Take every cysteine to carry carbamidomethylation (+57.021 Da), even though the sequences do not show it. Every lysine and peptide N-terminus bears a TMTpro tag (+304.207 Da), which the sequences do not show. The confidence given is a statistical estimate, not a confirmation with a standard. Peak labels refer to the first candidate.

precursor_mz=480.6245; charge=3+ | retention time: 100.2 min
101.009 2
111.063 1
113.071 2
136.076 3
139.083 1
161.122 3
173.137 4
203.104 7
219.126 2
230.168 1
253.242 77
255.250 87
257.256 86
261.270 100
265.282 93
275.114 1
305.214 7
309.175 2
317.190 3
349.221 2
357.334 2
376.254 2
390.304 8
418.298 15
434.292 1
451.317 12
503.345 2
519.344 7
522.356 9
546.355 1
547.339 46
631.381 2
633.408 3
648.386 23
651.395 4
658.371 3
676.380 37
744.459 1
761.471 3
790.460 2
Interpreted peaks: cleaved tag at 305.214; a1 at 390.304; b1 at 418.298; y1-NH3 at 434.292; y1 at 451.317; a2 at 519.344; y2 at 522.356; b2 at 547.339; a3 at 648.386; y3 at 651.395; b3-H2O at 658.371; b3 at 676.380
Candidates, best first:
* LEELEAK [70%]
* LEEIEAK [25%]
Mass alone cannot separate the I and L versions.
Observed mass: 1438.852 Da

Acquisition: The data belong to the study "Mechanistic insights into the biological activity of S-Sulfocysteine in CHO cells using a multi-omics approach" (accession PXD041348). Origin (species): Cricetulus griseus. Sample details: run type: fraction series; strain: CHO-K1 GS; material: cells; extract: tryptic peptides, high pH reversed-phase fraction; fraction: fraction 2. enzyme=trypsin. The data come from timsTOF Pro.